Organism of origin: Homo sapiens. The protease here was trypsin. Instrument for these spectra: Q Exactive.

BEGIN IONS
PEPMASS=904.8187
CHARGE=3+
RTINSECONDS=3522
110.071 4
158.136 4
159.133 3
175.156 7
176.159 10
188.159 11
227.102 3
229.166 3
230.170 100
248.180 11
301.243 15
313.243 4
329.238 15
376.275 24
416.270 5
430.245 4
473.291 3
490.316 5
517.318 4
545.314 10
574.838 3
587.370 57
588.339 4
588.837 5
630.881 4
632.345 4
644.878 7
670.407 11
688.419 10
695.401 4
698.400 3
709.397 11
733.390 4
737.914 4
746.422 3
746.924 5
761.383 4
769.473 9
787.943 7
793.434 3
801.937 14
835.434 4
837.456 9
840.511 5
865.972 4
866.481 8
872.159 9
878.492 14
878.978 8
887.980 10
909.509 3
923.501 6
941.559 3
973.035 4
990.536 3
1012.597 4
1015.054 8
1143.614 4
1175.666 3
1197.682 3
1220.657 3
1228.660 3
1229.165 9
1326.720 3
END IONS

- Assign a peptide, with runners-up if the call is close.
  (tmt)-VSESEGK(tmt)LEGQATAVT(ph)PNK(tmt)
ID confidence: high

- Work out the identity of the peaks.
  y1 376.28
y2 490.32
y3 587.37
b1 329.24
b2 416.27
b3 545.31
b4 632.35
b5 761.38
b7 1175.67
b7²⁺ 588.34
b8²⁺ 644.88
b9²⁺ 709.40
b10²⁺ 737.91
b11²⁺ 801.94
b12²⁺ 837.46
b13²⁺ 887.98
b14²⁺ 923.50
b15²⁺ 973.04
y2-NH3 473.29
y4-H3PO4 670.41
y5-H3PO4 769.47
y6-H3PO4 840.51
y7-H3PO4 941.56
y8-H3PO4 1012.60
y10-H3PO4 1197.68
y11-H3PO4 1326.72
y18-H3PO4²⁺ 1143.61
b13-H2O²⁺ 878.98
a1 301.24
a3 517.32
a5 733.39
parent-H3PO4³⁺ 872.16
whole tag 230.17
b7²⁺ isotope 588.84

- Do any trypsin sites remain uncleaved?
  1, namely after K7.